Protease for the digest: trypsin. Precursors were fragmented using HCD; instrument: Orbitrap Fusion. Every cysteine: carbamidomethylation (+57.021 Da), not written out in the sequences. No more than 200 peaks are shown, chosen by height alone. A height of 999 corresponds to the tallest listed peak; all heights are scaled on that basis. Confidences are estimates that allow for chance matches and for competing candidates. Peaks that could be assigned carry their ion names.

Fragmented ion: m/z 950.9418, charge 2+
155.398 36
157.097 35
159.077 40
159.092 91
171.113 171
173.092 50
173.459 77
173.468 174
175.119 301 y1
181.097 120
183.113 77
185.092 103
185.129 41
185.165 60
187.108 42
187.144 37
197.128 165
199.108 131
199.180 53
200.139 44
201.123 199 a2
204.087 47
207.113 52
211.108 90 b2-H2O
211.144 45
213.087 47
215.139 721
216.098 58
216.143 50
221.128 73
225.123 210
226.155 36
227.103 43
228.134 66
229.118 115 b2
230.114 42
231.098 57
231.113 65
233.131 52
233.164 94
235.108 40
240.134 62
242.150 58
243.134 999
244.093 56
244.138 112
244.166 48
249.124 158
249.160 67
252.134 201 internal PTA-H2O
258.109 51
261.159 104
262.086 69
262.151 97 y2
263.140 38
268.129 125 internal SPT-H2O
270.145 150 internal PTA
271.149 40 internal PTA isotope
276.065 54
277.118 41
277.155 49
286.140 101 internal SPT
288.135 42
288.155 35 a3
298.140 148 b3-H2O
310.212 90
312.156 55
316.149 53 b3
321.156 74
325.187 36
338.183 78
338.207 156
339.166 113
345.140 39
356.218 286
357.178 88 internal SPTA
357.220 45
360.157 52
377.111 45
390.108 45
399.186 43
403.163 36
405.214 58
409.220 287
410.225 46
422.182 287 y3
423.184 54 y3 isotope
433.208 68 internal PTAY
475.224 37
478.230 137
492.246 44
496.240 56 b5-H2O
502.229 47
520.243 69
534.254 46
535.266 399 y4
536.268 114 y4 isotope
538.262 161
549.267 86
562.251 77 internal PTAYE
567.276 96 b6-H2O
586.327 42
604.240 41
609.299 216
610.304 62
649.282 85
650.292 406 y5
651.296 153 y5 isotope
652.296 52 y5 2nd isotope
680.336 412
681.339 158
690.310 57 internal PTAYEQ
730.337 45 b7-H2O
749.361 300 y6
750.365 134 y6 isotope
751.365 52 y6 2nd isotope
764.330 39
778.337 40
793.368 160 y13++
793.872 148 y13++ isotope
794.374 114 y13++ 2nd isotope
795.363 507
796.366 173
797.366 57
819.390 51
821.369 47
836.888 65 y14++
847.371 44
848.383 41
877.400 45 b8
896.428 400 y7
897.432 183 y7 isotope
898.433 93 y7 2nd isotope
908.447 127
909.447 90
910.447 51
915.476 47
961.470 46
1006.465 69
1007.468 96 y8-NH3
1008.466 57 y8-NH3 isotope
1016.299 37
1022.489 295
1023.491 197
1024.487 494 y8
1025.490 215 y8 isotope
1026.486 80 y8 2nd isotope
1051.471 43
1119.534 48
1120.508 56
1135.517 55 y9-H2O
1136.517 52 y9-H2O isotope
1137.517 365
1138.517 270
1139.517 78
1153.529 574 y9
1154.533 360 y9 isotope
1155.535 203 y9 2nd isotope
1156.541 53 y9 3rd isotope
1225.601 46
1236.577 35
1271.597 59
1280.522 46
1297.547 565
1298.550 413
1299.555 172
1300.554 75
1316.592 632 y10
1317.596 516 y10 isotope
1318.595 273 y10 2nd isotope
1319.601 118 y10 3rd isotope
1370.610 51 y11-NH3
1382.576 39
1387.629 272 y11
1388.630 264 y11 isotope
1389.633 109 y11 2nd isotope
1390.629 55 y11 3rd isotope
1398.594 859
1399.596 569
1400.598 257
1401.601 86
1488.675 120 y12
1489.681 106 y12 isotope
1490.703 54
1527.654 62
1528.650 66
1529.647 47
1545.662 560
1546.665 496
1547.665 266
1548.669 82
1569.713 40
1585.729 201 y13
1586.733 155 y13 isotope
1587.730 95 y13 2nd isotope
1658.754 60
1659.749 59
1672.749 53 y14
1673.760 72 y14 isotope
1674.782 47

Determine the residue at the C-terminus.
Arginine (R).

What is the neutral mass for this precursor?
From (m/z − 1.00728) × 2 we get 1899.869 Da.

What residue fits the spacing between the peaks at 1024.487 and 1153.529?
A difference of 129.042 is observed; it matches glutamate (E), residue mass 129.043.

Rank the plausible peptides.
EVSPTAYEQFVDICSR, probability 0.99

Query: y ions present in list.
y1, y2, y3, y4, y5, y6, y7, y8, y9, y10, y11, y12, y13 and y14.

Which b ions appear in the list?
b2, b3 and b8.

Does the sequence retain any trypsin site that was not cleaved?
No missed sites.

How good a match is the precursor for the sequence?
Calc. m/z 950.9409, error +0.9 ppm.